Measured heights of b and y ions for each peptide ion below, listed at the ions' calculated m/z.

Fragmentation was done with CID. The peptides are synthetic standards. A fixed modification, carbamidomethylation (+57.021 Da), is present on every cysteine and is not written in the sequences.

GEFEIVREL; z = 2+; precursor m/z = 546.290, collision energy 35
    187.071 | 20 "b2"
    261.145 | 40 "y2"
    334.140 | 40 "b3"
    416.222 | 20 "b7++"
    417.246 | 640 "y3"
    453.258 | 90 "y7++"
    463.182 | 90 "b4"
    480.743 | 350 "b8++"
    516.314 | 1000 "y4"
    517.779 | 280 "y8++"
    576.266 | 110 "b5"
    629.398 | 380 "y5"
    675.335 | 120 "b6"
    758.441 | 170 "y6"
    831.436 | 80 "b7"
    905.509 | 20 "y7"
    960.479 | 80 "b8"

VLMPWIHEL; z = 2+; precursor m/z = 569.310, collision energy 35
    213.160 | 240 "b2"
    344.200 | 130 "b3"
    398.203 | 180 "y3"
    463.234 | 620 "y7++"
    503.763 | 70 "b8++"
    511.287 | 20 "y4"
    519.776 | 10 "y8++"
    697.367 | 20 "y5"
    740.416 | 50 "b6"
    794.420 | 1000 "y6"
    925.460 | 360 "y7"
    1006.518 | 20 "b8"

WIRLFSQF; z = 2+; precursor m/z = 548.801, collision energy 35
    166.086 | 130 "y1"
    285.182 | 10 "b4++"
    294.145 | 60 "y2"
    300.171 | 80 "b2"
    358.716 | 20 "b5++"
    381.177 | 140 "y3"
    402.232 | 50 "b6++"
    455.761 | 20 "y7++"
    456.272 | 480 "b3"
    466.261 | 1000 "b7++"
    528.245 | 100 "y4"
    569.356 | 100 "b4"
    641.329 | 70 "y5"
    716.424 | 390 "b5"
    797.430 | 410 "y6"
    803.456 | 160 "b6"
    910.515 | 40 "y7"
    931.515 | 450 "b7"

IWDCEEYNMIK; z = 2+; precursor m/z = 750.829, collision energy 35
    260.197 | 40 "y2"
    300.171 | 200 "b2"
    391.237 | 40 "y3"
    415.198 | 60 "b3"
    463.718 | 40 "y7++"
    505.280 | 110 "y4"
    543.733 | 20 "y8++"
    575.228 | 40 "b4"
    601.247 | 30 "y9++"
    668.344 | 140 "y5"
    694.286 | 320 "y10++"
    704.271 | 110 "b5"
    797.386 | 110 "y6"
    833.313 | 60 "b6"
    926.429 | 120 "y7"
    996.377 | 60 "b7"
    1086.459 | 200 "y8"
    1110.420 | 50 "b8"
    1201.486 | 1000 "y9"
    1241.460 | 70 "b9"
    1354.544 | 110 "b10"
    1387.566 | 30 "y10"

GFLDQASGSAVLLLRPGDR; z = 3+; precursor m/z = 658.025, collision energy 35
    205.097 | 50 "b2"
    318.181 | 70 "b3"
    357.206 | 30 "y6++"
    413.748 | 10 "y7++"
    433.208 | 60 "b4"
    444.220 | 20 "y4"
    470.290 | 20 "y8++"
    519.825 | 20 "y9++"
    555.343 | 30 "y10++"
    561.267 | 80 "b5"
    598.859 | 50 "y11++"
    600.321 | 10 "y5"
    627.370 | 280 "y12++"
    632.304 | 110 "b6"
    670.886 | 590 "y13++"
    706.404 | 640 "y14++"
    719.336 | 40 "b7"
    770.434 | 370 "y15++"
    827.947 | 1000 "y16++"
    884.489 | 470 "y17++"

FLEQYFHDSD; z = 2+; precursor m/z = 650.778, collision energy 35
    221.077 | 30 "y2"
    261.160 | 250 "b2"
    310.619 | 10 "y5++"
    336.104 | 20 "y3"
    390.202 | 140 "b3"
    392.151 | 10 "y6++"
    456.180 | 20 "y7++"
    473.163 | 310 "y4"
    483.229 | 30 "b7++"
    518.261 | 130 "b4"
    520.701 | 200 "y8++"
    540.743 | 70 "b8++"
    577.243 | 470 "y9++"
    584.259 | 570 "b9++"
    620.231 | 480 "y5"
    681.324 | 140 "b5"
    783.294 | 440 "y6"
    828.393 | 120 "b6"
    911.353 | 340 "y7"
    965.452 | 100 "b7"
    1040.396 | 1000 "y8"
    1080.479 | 70 "b8"
    1153.480 | 170 "y9"
    1167.510 | 30 "b9"

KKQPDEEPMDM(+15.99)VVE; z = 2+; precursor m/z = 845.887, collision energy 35
    247.129 | 10 "y2"
    346.197 | 40 "y3"
    385.256 | 40 "b3"
    493.233 | 50 "y4"
    597.336 | 60 "b5"
    599.774 | 20 "b10++"
    608.260 | 20 "y5"
    673.292 | 80 "b11++"
    722.826 | 430 "b12++"
    726.378 | 100 "b6"
    772.360 | 1000 "b13++"
    781.839 | 40 "y13++"
    836.353 | 140 "y7"
    855.421 | 110 "b7"
    965.395 | 40 "y8"
    1083.514 | 40 "b9"
    1094.438 | 30 "y9"
    1198.541 | 190 "b10"
    1306.518 | 70 "y11"
    1345.576 | 10 "b11"
    1434.576 | 20 "y12"
    1444.645 | 10 "b12"

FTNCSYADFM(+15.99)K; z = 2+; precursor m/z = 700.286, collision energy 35
    249.123 | 130 "b2"
    294.148 | 100 "y2"
    363.166 | 70 "b3"
    441.217 | 370 "y3"
    519.207 | 80 "y8++"
    523.197 | 190 "b4"
    556.244 | 650 "y4"
    576.228 | 660 "y9++"
    610.229 | 110 "b5"
    627.281 | 1000 "y5"
    773.292 | 120 "b6"
    790.344 | 580 "y6"
    844.329 | 110 "b7"
    877.376 | 890 "y7"
    959.356 | 280 "b8"
    1037.407 | 510 "y8"
    1106.425 | 60 "b9"
    1151.450 | 690 "y9"
    1252.497 | 40 "y10"
    1253.460 | 110 "b10"

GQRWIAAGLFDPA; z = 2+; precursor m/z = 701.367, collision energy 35
    302.135 | 140 "y3"
    342.188 | 30 "b3"
    356.698 | 20 "b6++"
    449.203 | 60 "y4"
    477.269 | 100 "b9++"
    528.268 | 50 "b4"
    550.804 | 40 "b10++"
    562.287 | 40 "y5"
    608.317 | 240 "b11++"
    608.827 | 180 "y11++"
    619.309 | 200 "y6"
    641.352 | 320 "b5"
    656.844 | 70 "b12++"
    672.857 | 70 "y12++"
    690.346 | 80 "y7"
    712.389 | 230 "b6"
    761.383 | 200 "y8"
    783.426 | 410 "b7"
    840.448 | 100 "b8"
    874.467 | 40 "y9"
    953.532 | 320 "b9"
    1060.546 | 40 "y10"
    1100.600 | 400 "b10"
    1215.627 | 1000 "b11"
    1216.647 | 640 "y11"

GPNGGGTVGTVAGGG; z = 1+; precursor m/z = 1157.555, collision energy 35
    383.167 | 61 "b5"
    440.189 | 30 "b6"
    518.257 | 242 "y7"
    617.325 | 333 "y8"
    640.305 | 606 "b8"
    697.326 | 121 "b9"
    718.373 | 151 "y9"
    775.394 | 242 "y10"
    798.374 | 121 "b10"
    889.437 | 667 "y12"
    897.442 | 1000 "b11"
    968.480 | 576 "b12"
    1003.480 | 364 "y13"
    1025.501 | 303 "b13"
    1082.522 | 970 "b14"
    1100.533 | 151 "y14"

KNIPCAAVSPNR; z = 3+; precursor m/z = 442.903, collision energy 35
    237.127 | 130 "y4++"
    286.661 | 174 "y5++"
    307.160 | 43 "b5++"
    322.180 | 87 "y6++"
    342.679 | 174 "b6++"
    356.229 | 261 "b3"
    357.698 | 130 "y7++"
    378.197 | 652 "b7++"
    386.215 | 435 "y3"
    427.731 | 1000 "b8++"
    471.247 | 261 "b9++"
    473.247 | 870 "y4"
    486.240 | 174 "y9++"
    572.315 | 565 "y5"
    613.313 | 43 "b5"
    643.352 | 130 "y6"
    684.350 | 217 "b6"
    755.387 | 174 "b7"
    854.455 | 43 "b8"

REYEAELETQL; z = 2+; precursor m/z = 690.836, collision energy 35
    260.160 | 100 "y2"
    286.151 | 20 "b2"
    361.208 | 270 "y3"
    446.214 | 80 "b7++"
    449.214 | 60 "b3"
    490.251 | 150 "y4"
    510.735 | 340 "b8++"
    561.259 | 740 "b9++"
    578.257 | 150 "b4"
    603.335 | 270 "y5"
    625.288 | 930 "b10++"
    649.294 | 200 "b5"
    732.377 | 70 "y6"
    778.337 | 580 "b6"
    803.415 | 60 "y7"
    891.421 | 690 "b7"
    932.457 | 20 "y8"
    1020.463 | 1000 "b8"
    1121.511 | 330 "b9"
    1249.570 | 30 "b10"

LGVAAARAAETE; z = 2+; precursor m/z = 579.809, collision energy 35
    249.108 | 431 "y2"
    270.181 | 83 "b3"
    341.218 | 97 "b4"
    378.151 | 208 "y3"
    391.238 | 28 "b9++"
    412.255 | 153 "b5"
    445.222 | 28 "y9++"
    449.188 | 97 "y4"
    455.759 | 153 "b10++"
    483.293 | 153 "b6"
    494.757 | 125 "y10++"
    506.283 | 819 "b11++"
    520.225 | 125 "y5"
    523.267 | 42 "y11++"
    639.394 | 250 "b7"
    676.326 | 194 "y6"
    710.431 | 208 "b8"
    747.363 | 417 "y7"
    781.468 | 958 "b9"
    818.400 | 361 "y8"
    889.437 | 306 "y9"
    910.510 | 1000 "b10"
    988.506 | 28 "y10"
    1011.558 | 236 "b11"
    1045.527 | 28 "y11"

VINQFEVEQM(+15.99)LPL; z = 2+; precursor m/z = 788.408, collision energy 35
    229.155 | 160 "y2"
    327.203 | 10 "b3"
    342.239 | 60 "y3"
    455.261 | 70 "b4"
    489.274 | 50 "y4"
    602.330 | 100 "b5"
    617.333 | 320 "y5"
    731.372 | 410 "b6"
    746.375 | 470 "y6"
    830.441 | 420 "b7"
    845.444 | 350 "y7"
    959.483 | 220 "b8"
    974.486 | 100 "y8"
    1087.542 | 300 "b9"
    1121.555 | 50 "y9"
    1234.577 | 110 "b10"
    1249.613 | 30 "y10"
    1347.661 | 1000 "b11"